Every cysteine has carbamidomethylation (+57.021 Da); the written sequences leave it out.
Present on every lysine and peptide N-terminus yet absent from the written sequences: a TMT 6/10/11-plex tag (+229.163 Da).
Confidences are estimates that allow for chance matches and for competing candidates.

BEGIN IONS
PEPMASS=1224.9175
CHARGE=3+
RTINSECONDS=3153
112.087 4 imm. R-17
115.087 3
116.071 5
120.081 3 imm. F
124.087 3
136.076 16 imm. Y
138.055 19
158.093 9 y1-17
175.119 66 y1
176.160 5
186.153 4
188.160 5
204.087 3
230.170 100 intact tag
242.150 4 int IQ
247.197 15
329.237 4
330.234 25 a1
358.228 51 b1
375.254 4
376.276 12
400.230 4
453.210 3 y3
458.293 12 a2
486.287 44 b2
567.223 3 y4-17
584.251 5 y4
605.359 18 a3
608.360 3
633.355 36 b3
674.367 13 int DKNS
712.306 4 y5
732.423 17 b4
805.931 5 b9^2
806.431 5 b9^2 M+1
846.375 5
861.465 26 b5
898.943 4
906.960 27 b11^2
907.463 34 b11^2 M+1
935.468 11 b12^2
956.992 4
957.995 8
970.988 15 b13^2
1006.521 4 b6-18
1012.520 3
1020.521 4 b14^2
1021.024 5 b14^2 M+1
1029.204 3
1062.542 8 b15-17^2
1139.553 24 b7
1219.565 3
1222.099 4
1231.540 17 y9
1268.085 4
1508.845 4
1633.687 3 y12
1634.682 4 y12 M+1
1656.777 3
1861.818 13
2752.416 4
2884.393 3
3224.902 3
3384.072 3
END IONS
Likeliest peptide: QQFVEYDKNSDGAVTWDEYNIQMYDR
Match confidence: high
Close rivals: nothing close
Calculated mass: 3671.7244 Da; Mass error: +1.7 ppm; Backbone bonds with an ion: 16 of 25; Species: Mus musculus; Measured neutral mass: 3671.731 Da

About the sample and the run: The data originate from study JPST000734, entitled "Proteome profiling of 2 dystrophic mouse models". Source organism: Mus musculus. Recorded for this sample: strain: C57BL/6 background; material: tibialis anterior muscle; health: mixed: healthy and Duchenne muscular dystrophy models; time: 16 weeks of age; multiplexed genotypes: wild type, mdx, mdx52 (3 mice each); fraction: IEF fraction 15. Proteins were subjected to digestion with trypsin. Fragment spectra were generated by HCD and measured on Q Exactive.